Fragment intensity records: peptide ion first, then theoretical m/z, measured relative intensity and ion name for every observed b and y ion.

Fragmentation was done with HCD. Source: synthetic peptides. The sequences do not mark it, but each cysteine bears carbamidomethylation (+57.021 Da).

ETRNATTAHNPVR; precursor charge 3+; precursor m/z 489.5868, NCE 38
• 175.119=48.00 y1+
• 186.124=2.00 y3++
• 231.098=1.00 b2+
• 274.187=4.00 y2+
• 286.643=1.00 b5++
• 311.675=34.01 y5++
• 337.167=1.00 b6++
• 347.193=5.00 y6++
• 371.240=100.00 y3+
• 387.199=6.00 b3+
• 387.691=2.00 b7++
• 448.241=2.00 y8++
• 485.283=96.00 y4+
• 491.739=10.00 b9++
• 501.242=6.00 b4+
• 548.760=13.00 b10++
• 572.279=12.00 b5+
• 597.286=2.00 b11++
• 622.342=43.99 y5+
• 669.355=1.00 y12++
• 673.326=12.00 b6+
• 693.379=20.00 y6+
• 774.374=26.00 b7+
• 794.427=12.00 y7+
• 845.411=66.99 b8+
• 895.474=4.00 y8+
• 982.470=2.00 b9+

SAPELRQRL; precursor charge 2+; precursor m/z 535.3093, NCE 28
• 132.102=9.09 y1+
• 159.076=33.33 b2+
• 286.685=12.12 y4++
• 288.203=6.06 y2+
• 343.227=100.00 y5++
• 416.262=21.22 y3+
• 456.275=93.95 y7++
• 469.762=39.40 b8++
• 491.793=12.12 y8++
• 654.357=12.12 b6+
• 911.542=6.06 y7+

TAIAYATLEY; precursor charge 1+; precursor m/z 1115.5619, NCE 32
• 173.092=38.99 b2+
• 286.176=91.99 b3+
• 357.213=100.00 b4+
• 520.277=40.99 b5+
• 591.314=25.00 b6+
• 692.361=30.00 b7+

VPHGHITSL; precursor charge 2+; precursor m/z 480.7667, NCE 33
• 110.071=13.00 immonium H
• 132.102=34.01 y1+
• 197.128=26.00 b2+
• 219.134=100.00 y2+
• 264.638=18.01 b5++
• 320.182=18.01 y3+
• 321.180=14.00 b6++
• 334.187=15.00 b3+
• 371.703=18.99 b7++
• 382.706=21.00 y7++
• 391.209=12.00 b4+
• 415.219=7.00 b8++
• 431.233=58.01 y8++
• 528.268=75.98 b5+
• 570.325=7.00 y5+
• 627.346=16.00 y6+
• 641.352=30.00 b6+
• 742.399=7.00 b7+
• 764.405=40.99 y7+
• 829.432=6.00 b8+
• 861.458=18.01 y8+

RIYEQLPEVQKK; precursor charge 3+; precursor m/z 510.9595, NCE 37
• 147.113=6.00 y1+
• 270.192=9.00 b2+
• 275.208=11.00 y2+
• 281.653=2.00 b4++
• 364.719=18.01 y6++
• 403.266=9.00 y3+
• 433.256=30.00 b3+
• 502.335=18.01 y4+
• 562.298=85.01 b4+
• 631.377=15.00 y5+
• 690.357=100.00 b5+
• 728.430=60.01 y6+
• 803.441=9.00 b6+
• 841.514=2.00 y7+
• 1029.536=1.00 b8+

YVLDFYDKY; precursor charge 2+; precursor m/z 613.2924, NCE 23
• 182.081=5.00 y1+
• 263.139=48.00 b2+
• 310.176=4.00 y2+
• 376.223=6.00 b3+
• 425.203=3.00 y3+
• 482.227=4.00 y7++
• 491.250=5.00 b4+
• 588.266=6.00 y4+
• 638.318=3.00 b5+
• 735.335=11.00 y5+
• 801.382=1.00 b6+
• 850.362=24.00 y6+
• 916.409=3.00 b7+
• 963.446=100.00 y7+
• 1044.504=4.00 b8+
• 1062.514=7.00 y8+

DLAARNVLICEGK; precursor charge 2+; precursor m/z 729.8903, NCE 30
• 147.113=16.66 y1+
• 204.134=66.65 y2+
• 229.118=11.11 b2+
• 333.177=22.22 y3+
• 427.248=5.55 b8++
• 493.208=94.43 y4+
• 606.292=33.33 y5+
• 615.835=5.55 y11++
• 672.377=66.65 y12++
• 719.376=16.66 y6+
• 740.405=22.22 b7+
• 853.489=50.00 b8+
• 932.487=5.55 y8+
• 966.573=100.00 b9+
• 1126.604=27.78 b10+
• 1255.646=44.43 b11+
• 1312.668=22.22 b12+

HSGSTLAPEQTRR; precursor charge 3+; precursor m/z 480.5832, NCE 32
• 175.119=7.00 y1+
• 225.098=17.00 b2+
• 280.667=5.00 y4++
• 393.714=11.00 y6++
• 429.233=4.00 y7++
• 470.199=3.00 b5+
• 485.775=3.00 y8++
• 536.299=4.00 y9++
• 560.326=2.00 y4+
• 579.815=5.00 y10++
• 583.283=4.00 b6+
• 608.326=46.00 y11++
• 633.315=2.00 b12++
• 651.842=100.00 y12++
• 654.321=4.00 b7+
• 786.422=6.00 y6+
• 857.459=2.00 y7+

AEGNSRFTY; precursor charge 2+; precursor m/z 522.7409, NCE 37
• 182.081=29.00 y1+
• 201.087=39.99 b2+
• 258.108=4.00 b3+
• 283.129=8.00 y2+
• 430.197=1.00 y3+
• 586.298=7.00 y4+
• 615.284=7.00 b6+
• 673.330=21.00 y5+
• 762.353=2.00 b7+
• 787.373=12.00 y6+
• 844.395=100.00 y7+
• 863.401=3.00 b8+
• 973.437=8.00 y8+

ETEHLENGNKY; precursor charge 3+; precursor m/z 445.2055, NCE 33
• 182.081=61.91 y1+
• 231.098=14.28 b2+
• 310.176=100.00 y2+
• 424.219=28.56 y3+
• 427.188=9.52 b7++
• 481.241=95.21 y4+
• 487.738=23.80 y8++
• 497.199=9.52 b4+
• 552.259=9.52 y9++
• 595.283=71.44 y5+
• 610.283=14.28 b5+
• 724.326=23.80 y6+
• 837.410=14.28 y7+

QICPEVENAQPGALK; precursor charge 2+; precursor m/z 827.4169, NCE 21
• 147.113=5.00 y1+
• 242.150=28.00 b2+
• 260.197=9.00 y2+
• 331.234=2.00 y3+
• 388.255=2.00 y4+
• 402.181=52.00 b3+
• 485.308=77.00 y5+
• 613.367=8.00 y6+
• 626.830=48.00 y12++
• 628.276=3.00 b5+
• 684.404=7.00 y7+
• 706.846=100.00 y13++
• 727.344=10.00 b6+
• 763.388=3.00 y14++
• 798.447=14.00 y8+
• 856.387=4.00 b7+
• 927.489=37.99 y9+
• 970.430=2.00 b8+
• 1026.558=13.00 y10+
• 1041.467=4.00 b9+
• 1155.600=3.00 y11+
• 1169.526=16.00 b10+
• 1252.653=87.99 y12+
• 1394.637=2.00 b13+
• 1412.684=30.00 y13+
• 1507.721=2.00 b14+